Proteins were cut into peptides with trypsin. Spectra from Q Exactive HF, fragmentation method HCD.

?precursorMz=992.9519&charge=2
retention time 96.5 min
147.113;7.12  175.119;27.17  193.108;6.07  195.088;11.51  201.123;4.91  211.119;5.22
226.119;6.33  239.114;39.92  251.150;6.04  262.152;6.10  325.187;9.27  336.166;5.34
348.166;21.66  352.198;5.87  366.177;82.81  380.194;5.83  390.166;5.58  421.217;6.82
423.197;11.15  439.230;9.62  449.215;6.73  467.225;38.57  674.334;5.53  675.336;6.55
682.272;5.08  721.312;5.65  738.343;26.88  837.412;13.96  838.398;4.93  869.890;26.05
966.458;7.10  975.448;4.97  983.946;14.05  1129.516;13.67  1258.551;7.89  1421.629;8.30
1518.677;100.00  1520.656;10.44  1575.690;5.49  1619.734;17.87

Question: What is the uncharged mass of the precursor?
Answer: Multiplying (m/z − 1.00728) by 2 gives a neutral mass of 1983.889 Da.

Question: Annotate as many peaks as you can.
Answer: 1518.677 y12 | 366.177 b3 | 239.114 internal-HT | 467.225 b4 | 175.119 y1 | 738.343 y6 | 869.890 y14-H2O++ | 348.166 b3-H2O | 1619.734 y13 | 983.946 parent-H2O++ | 837.412 y7 | 1129.516 y9 | 439.230 a4 | 1421.629 y11 | 1258.551 y10 | 966.458 y8 | 449.215 b4-H2O | 251.150 internal-IH | 352.198 internal-IHT | 721.312 y6-NH3 | 390.166 internal-PYE | 336.166 internal-HTP | 211.119 internal-HT-CO | 682.272 internal-PYEYE | 201.123 a2

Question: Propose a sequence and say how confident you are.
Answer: DIHTPYEYEVPSTYDR
Probability correct: 99%
Lower-ranked matches: n/a

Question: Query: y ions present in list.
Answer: y1, y6, y7, y8, y9, y10, y11, y12 and y13.

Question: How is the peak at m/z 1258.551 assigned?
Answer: The annotation at m/z 1258.551 is y10, which stands for the last 10 residues (EYEVPSTYDR), charge 1+.

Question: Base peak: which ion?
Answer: Assignment for m/z 1518.677: y12, i.e. the last 12 residues (PYEYEVPSTYDR), charge 1+.